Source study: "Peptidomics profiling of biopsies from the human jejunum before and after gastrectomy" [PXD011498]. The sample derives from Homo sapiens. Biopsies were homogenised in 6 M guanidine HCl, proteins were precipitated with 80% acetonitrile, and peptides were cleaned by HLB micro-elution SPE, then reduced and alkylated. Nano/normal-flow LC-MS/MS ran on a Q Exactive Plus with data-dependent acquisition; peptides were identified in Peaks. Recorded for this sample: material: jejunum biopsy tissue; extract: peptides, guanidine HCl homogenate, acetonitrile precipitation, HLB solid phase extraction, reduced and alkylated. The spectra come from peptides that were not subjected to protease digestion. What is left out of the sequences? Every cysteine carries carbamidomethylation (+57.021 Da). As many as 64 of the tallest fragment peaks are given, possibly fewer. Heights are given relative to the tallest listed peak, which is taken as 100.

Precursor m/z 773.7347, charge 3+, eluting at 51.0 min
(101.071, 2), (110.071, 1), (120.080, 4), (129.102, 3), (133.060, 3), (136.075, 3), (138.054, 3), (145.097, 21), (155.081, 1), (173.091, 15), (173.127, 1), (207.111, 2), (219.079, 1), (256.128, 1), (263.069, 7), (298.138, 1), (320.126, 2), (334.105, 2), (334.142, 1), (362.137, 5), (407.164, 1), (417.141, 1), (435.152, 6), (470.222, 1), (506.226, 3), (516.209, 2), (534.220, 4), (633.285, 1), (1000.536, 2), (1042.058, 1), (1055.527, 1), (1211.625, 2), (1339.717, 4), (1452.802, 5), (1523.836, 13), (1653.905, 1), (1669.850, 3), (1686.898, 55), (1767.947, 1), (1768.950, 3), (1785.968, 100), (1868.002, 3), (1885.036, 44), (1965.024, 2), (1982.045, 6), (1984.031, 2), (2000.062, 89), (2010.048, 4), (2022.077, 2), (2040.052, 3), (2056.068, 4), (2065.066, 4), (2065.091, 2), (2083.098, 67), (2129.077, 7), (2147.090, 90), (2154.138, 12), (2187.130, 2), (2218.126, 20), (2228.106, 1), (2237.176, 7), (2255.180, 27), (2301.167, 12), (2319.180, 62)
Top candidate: TAM[+15.9949]DVVYALKRQGRTLYGFGG 0.99
Modified residues: oxidation on M3; Chemical formula: C103H163N29O30S; Theoretical neutral mass: 2318.1841 Da; Share of listed intensity explained: 89%; Bond coverage: 13 of 20; From protein: Histone H4 (H4C1, P62805); Residues: 83-103; Organism: Homo sapiens; Precursor neutral mass: 2318.182 Da
Peak identities:
  101.071 imm. Q
  120.080 imm. F
  133.060 y2
  136.075 imm. Y
  145.097 a2
  155.081 b2-H2O
  173.091 b2
  219.079 int AM[+15.9949]
  256.128 b3-CH4SO
  263.069 int M[+15.9949]D
  320.126 b3
  334.105 int AM[+15.9949]D
  362.137 int M[+15.9949]DV
  417.141 b4-H2O
  435.152 b4
  470.222 b5-CH4SO
  506.226 a5
  516.209 b5-H2O
  534.220 b5
  633.285 b6
  1000.536 y18++
  1055.527 y10
  1211.625 y11
  1339.717 y12
  1452.802 y13
  1523.836 y14
  1686.898 y15
  1767.947 y16-H2O
  1768.950 y16-NH3
  1785.968 y16
  1868.002 y17-NH3
  1885.036 y17
  1965.024 b17-H2O
  1982.045 y18-H2O
  2000.062 y18
  2040.052 b18
  2083.098 y19-CH4SO
  2129.077 y19-H2O
  2147.090 y19
  2154.138 y20-CH4SO
  2187.130 b19
  2218.126 y20
  2319.180 p